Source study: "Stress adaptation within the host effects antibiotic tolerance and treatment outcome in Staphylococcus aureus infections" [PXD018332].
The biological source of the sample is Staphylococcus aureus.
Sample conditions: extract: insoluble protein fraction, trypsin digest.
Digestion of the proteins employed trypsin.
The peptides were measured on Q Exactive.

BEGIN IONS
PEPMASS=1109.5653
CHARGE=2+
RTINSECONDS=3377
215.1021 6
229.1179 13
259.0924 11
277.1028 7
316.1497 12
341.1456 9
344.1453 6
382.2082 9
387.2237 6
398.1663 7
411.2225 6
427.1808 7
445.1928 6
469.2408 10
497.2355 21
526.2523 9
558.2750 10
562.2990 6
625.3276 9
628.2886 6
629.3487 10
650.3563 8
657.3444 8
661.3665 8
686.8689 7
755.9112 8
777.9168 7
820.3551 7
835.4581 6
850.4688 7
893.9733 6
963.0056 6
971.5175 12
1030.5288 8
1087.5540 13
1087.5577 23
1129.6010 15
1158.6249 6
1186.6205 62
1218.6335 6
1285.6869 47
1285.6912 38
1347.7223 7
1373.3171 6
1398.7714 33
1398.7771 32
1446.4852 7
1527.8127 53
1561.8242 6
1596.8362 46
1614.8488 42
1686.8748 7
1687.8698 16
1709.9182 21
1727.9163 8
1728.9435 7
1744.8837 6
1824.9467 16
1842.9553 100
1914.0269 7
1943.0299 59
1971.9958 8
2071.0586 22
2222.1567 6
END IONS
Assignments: 277.1028 (y2 +EE); 820.3551 (y7); 382.2082 (b4); 497.2355 (b5 +D); 625.3276 (b6 +K); 835.4581 (b8 +PL); 1087.5540 (b10 +HD); 1186.6205 (b11 +V); 1285.6912 (b12 +V); 1398.7714 (b13 +I); 1527.8127 (b14 +E); 1614.8488 (b15 +S); 1727.9163 (b16 +I); 1842.9553 (b17 +D); 971.5175 (b18++ +V); 2071.0586 (b19 +E); 259.0924 (y2-H2O); 1596.8362 (b15-H2O); 1709.9182 (b16-H2O); 1824.9467 (b17-H2O); 963.0056 (b18-NH3++); 469.2408 (a5); 1158.6249 (a11); 215.1021 (DV internal); 229.1179 (ID internal); 316.1497 (SID internal); 341.1456 (PQD internal); 344.1453 (DVE internal); 398.1663 (GPQD internal); 445.1928 (ESID internal); 562.2990 (PLHDV internal); 661.3665 (PLHDVV internal)
Peptide call: VGPQDKPLHDVVIESIDVEE
Match probability: 99%
Other possibilities: none
PTMs: none
Theoretical neutral mass: 2217.1165 Da
Mass error: -0.2 ppm
Intensity explained: 62%
Cleavages seen: 14 of 19
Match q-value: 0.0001
From protein: Putative peptidyl-prolyl cis-trans isomerase (SAV0954, Q99VD4)
Organism: Staphylococcus aureus
Measured neutral mass: 2217.116 Da